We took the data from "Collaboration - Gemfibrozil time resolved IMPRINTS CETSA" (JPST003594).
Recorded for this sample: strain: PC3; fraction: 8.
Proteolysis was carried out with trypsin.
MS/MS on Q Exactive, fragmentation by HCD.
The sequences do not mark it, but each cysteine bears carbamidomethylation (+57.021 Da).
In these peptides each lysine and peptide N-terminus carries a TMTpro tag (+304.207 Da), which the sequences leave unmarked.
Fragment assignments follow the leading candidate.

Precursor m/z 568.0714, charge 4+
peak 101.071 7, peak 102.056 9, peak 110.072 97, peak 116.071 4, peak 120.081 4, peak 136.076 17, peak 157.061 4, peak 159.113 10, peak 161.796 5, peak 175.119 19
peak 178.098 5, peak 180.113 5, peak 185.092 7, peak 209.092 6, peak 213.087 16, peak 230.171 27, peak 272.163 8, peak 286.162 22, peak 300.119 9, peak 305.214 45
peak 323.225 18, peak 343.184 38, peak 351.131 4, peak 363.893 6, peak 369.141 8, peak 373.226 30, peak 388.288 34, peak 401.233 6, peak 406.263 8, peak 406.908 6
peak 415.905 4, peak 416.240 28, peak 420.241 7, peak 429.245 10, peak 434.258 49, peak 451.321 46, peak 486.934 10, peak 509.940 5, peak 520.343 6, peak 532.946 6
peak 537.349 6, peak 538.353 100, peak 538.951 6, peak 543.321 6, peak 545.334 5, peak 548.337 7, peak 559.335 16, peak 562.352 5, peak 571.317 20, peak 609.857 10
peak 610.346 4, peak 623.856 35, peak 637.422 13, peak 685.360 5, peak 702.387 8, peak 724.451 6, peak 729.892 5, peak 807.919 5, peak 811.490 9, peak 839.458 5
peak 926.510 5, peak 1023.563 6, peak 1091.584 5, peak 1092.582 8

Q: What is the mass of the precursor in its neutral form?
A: The m/z less the proton mass (1.00728), all multiplied by 4, is 2268.256 Da.

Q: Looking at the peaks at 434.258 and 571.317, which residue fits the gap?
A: The match is histidine (H): gap 137.059, residue mass 137.059.

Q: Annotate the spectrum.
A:
* 451.321 = y(1)
* 538.353 = y(2)
* 637.422 = y(3)
* 724.451 = y(4)
* 811.490 = y(5)
* 926.510 = y(6)
* 1023.563 = y(7)
* 434.258 = b(1)
* 571.317 = b(2)
* 286.162 = b(2)++
* 685.360 = b(3)
* 343.184 = b(3)++
* 559.335 = b(4)++
* 373.226 = b(4)+++
* 623.856 = b(5)++
* 416.240 = b(5)+++
* 729.892 = b(7)++
* 486.934 = b(7)+++
* 520.343 = y(2)-H2O
* 807.919 = b(9)-H2O++
* 406.263 = a(1)
* 543.321 = a(2)
* 185.092 = internal-PD-CO
* 213.087 = internal-PD
* 300.119 = internal-PDS
* 562.352 = internal-KE
* 102.056 = imm. E
* 110.072 = imm. H
* 305.214 = whole tag

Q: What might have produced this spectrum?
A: {"EHNKEPDSSVSK": "confident, 99%"}

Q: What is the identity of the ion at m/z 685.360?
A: The peak at m/z 685.360 is assigned to b(3), which represents the first 3 residues (EHN), charge 1+.

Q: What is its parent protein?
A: Splicing regulatory glutamine/lysine-rich protein 1 (SREK1, Q8WXA9), residues 462 to 473.

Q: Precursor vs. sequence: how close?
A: Theory gives m/z 568.0706; the error is then +1.5 ppm.

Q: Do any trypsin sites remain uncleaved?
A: Yes, 1; the enzyme did not cut after K4.